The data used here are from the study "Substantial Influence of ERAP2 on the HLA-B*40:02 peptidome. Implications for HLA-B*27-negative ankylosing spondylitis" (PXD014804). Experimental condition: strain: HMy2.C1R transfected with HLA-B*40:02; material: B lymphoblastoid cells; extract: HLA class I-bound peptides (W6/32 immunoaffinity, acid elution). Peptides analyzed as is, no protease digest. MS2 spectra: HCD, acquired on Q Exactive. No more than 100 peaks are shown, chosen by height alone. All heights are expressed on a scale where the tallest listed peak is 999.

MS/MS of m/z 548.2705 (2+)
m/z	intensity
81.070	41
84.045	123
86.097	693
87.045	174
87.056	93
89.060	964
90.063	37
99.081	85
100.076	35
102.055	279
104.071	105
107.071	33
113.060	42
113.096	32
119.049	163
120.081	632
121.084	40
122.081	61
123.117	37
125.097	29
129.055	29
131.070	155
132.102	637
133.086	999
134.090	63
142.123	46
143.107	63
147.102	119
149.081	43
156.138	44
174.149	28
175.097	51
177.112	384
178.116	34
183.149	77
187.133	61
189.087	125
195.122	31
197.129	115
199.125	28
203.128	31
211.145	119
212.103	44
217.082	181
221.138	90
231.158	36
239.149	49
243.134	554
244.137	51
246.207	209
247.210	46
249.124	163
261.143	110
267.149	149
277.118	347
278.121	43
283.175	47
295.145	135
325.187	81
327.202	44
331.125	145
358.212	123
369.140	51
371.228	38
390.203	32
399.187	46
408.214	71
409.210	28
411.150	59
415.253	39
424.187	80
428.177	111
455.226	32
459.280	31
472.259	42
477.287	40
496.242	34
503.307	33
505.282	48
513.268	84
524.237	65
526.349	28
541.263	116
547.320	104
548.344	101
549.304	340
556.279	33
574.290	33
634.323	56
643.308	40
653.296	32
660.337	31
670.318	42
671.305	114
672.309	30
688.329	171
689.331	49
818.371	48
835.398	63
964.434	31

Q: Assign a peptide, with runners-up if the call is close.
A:
1) SENPLFFEL | firm

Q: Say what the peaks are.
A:
84.045	imm. E-H2O
86.097	imm. L/I
87.056	imm. N
102.055	imm. E
120.081	imm. F
121.084	imm. F 13C
132.102	y1
189.087	a2
217.082	b2
243.134	y2-H2O
244.137	y2-H2O 13C
261.143	y2
325.187	NPL internal
331.125	b3
358.212	PLF internal
390.203	y3-H2O
408.214	y3
411.150	b4-NH3
424.187	FFE internal
428.177	b4
472.259	NPLF internal
505.282	PLFF internal
513.268	a5
524.237	b5-NH3
541.263	b5
634.323	PLFFE internal
660.337	a6
670.318	b6-H2O
671.305	b6-NH3
672.309	b6-NH3 13C
688.329	b6
689.331	b6 13C
818.371	b7-NH3
835.398	b7
964.434	b8

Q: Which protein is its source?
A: Zinc finger protein 654 (ZNF654, Q8IZM8), residues 190 to 198.

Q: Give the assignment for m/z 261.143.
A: It is y2 at m/z 261.143: the last 2 residues (EL), charge 1+.